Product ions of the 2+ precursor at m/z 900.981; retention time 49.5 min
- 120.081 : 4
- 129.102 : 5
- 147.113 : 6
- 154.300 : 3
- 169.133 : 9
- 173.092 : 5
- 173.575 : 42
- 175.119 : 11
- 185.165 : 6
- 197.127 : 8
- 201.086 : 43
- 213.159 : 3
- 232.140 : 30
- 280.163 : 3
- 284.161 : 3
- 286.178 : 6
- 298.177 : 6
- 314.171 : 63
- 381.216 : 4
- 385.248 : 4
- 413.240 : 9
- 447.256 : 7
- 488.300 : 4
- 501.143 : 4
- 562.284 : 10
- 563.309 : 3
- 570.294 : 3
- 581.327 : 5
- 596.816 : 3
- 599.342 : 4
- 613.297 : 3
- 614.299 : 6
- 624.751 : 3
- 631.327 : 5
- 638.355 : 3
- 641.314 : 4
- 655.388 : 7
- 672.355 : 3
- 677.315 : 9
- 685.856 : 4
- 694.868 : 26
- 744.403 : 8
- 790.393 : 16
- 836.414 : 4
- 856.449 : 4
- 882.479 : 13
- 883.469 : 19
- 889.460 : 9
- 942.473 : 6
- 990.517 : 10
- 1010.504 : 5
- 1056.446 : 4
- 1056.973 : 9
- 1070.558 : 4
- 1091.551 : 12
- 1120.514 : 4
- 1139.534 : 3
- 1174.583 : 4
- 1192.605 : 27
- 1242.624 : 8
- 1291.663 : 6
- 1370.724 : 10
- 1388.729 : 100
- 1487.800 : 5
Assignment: AEIVPVTTTVLDDKGDK (prob. 99%)
Mods: none | Monoisotopic mass: 1799.9517 Da | Backbone bonds with an ion: 13 of 16 | Species: Mus musculus | Order taken from the database: A1-E2, K14-D16
Peaks accounted for:
129.10  y1-H2O
147.11  y1
169.13  internal-VP-CO
173.09  a2
185.17  internal-IV-CO
197.13  internal-VP
201.09  b2
213.16  internal-IV
280.16  internal-PVT-H2O
286.18  a3
298.18  internal-PVT
314.17  b3
413.24  b4
447.26  y4
562.28  y5
599.34  internal-PVTTTV
677.32  y6
685.86  y13-H2O²⁺
694.87  y13²⁺
744.40  y14²⁺
790.39  y7
889.46  y8
990.52  y9
1091.55  y10
1174.58  y11-H2O
1192.61  y11
1291.66  y12
1370.72  y13-H2O
1388.73  y13
1487.80  y14

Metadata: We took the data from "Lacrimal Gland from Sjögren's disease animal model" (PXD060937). Species sampled: Mus musculus. Conditions of this sample: material: lacrimal gland; strain: BALB/c; health: healthy control; time: 38 weeks of age; extract: urea lysate, S-Trap tryptic digest. Cleaved with trypsin. Instrument = Orbitrap Fusion ETD; fragmentation = HCD.